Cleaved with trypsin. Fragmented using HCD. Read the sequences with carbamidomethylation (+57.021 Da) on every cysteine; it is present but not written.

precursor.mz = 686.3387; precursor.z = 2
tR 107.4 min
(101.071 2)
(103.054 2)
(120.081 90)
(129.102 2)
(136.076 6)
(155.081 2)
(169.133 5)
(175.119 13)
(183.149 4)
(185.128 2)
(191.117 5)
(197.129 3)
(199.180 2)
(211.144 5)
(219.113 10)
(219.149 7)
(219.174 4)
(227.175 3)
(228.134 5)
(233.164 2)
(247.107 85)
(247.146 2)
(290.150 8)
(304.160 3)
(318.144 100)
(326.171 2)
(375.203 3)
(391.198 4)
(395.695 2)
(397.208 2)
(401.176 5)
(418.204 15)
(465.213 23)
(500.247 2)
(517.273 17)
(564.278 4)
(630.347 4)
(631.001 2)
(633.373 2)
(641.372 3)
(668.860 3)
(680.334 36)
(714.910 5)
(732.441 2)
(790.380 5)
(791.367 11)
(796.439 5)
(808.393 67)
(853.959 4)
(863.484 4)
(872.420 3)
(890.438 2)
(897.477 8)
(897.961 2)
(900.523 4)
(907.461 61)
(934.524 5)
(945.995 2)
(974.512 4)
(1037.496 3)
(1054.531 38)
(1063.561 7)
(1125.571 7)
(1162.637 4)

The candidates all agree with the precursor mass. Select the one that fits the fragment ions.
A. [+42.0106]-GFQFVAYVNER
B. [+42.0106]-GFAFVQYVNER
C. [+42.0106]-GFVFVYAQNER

[+42.0106]-GFAFVQYVNER, choice B. The counts of b and y ions that match are 7 for A, 13 for B and 5 for C.

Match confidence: 0.99
Assigned peaks: 101.071 -> immonium Q; 120.081 -> immonium F; 136.076 -> immonium Y; 175.119 -> y1+; 219.113 -> a2+; 228.134 -> int. VQ; 247.107 -> b2+; 290.150 -> a3+; 304.160 -> y2+; 318.144 -> b3+; 375.203 -> int. FVQ; 391.198 -> int. VQY; 395.695 -> y6-H2O++; 401.176 -> y3-NH3+; 418.204 -> y3+; 465.213 -> b4+; 500.247 -> y4-NH3+; 517.273 -> y4+; 564.278 -> b5+; 680.334 -> y5+; 790.380 -> y6-H2O+; 791.367 -> y6-NH3+; 808.393 -> y6+; 890.438 -> y7-NH3+; 907.461 -> y7+; 1037.496 -> y8-NH3+; 1054.531 -> y8+; 1125.571 -> y9+